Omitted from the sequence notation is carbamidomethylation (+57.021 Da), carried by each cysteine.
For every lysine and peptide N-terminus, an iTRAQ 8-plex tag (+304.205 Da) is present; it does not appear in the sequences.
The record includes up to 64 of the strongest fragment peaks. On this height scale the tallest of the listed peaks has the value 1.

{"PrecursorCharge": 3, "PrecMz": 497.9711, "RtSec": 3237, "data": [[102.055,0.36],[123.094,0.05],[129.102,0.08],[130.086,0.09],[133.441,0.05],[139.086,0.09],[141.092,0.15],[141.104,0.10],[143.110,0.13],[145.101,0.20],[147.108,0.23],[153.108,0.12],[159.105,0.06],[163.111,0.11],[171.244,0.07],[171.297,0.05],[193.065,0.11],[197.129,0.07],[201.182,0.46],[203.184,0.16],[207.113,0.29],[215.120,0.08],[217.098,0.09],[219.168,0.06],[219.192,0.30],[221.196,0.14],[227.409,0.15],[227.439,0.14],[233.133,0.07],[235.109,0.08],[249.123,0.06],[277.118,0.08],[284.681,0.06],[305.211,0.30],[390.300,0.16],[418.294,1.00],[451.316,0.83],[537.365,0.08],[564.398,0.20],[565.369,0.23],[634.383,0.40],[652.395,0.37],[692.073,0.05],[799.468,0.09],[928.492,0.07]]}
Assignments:
451.316  y(1)+ +K
564.398  y(2)+ +I
418.294  b(1)+ +I
565.369  b(2)+ +F
652.395  b(3)+ +S
799.468  b(4)+ +F
928.492  b(5)+ +E
634.383  b(3)-H2O+
390.300  a(1)+
537.365  a(2)+
249.123  internal FE-CO
277.118  internal FE
102.055  E immonium
305.211  cleaved tag
Hits:
#1 IFSFEIK - 99%
Theoretical neutral mass: 1490.8958 Da
Explained intensity: 52%

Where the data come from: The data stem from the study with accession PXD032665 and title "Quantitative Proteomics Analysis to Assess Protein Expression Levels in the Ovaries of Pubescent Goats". Sample from Capra hircus. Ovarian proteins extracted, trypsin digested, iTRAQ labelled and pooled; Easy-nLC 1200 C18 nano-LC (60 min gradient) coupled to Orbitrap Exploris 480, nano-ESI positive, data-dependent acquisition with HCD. Sample conditions: strain: Anhui white goat; material: ovary; itraq mix: prepubertal and pubertal ovaries. Digestion: trypsin.